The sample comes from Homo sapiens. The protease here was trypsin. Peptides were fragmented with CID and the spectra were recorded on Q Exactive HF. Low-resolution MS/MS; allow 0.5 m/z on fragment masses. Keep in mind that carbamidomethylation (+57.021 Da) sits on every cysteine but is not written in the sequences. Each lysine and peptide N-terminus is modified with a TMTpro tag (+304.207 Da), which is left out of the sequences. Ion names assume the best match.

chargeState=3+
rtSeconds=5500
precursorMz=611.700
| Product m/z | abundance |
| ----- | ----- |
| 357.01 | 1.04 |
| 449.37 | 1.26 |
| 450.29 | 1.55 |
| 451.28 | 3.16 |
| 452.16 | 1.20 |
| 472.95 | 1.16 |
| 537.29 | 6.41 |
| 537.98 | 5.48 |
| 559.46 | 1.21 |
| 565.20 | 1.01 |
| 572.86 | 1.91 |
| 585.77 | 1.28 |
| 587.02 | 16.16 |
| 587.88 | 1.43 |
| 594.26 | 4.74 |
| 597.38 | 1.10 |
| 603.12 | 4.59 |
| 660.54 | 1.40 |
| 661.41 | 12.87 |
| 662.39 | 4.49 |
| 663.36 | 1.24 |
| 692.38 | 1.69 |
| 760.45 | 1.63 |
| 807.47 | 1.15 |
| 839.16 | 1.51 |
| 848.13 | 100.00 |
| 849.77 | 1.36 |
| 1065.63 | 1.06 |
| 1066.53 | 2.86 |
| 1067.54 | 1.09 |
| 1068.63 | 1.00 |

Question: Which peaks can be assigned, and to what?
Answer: y1 = 451.28, y1 M+1 = 452.16, b6 2+ = 537.29, b7 2+ = 587.02, y3 = 661.41, y3 M+1 = 662.39

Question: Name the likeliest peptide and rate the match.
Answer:
  NQIFHEVPLK: very strong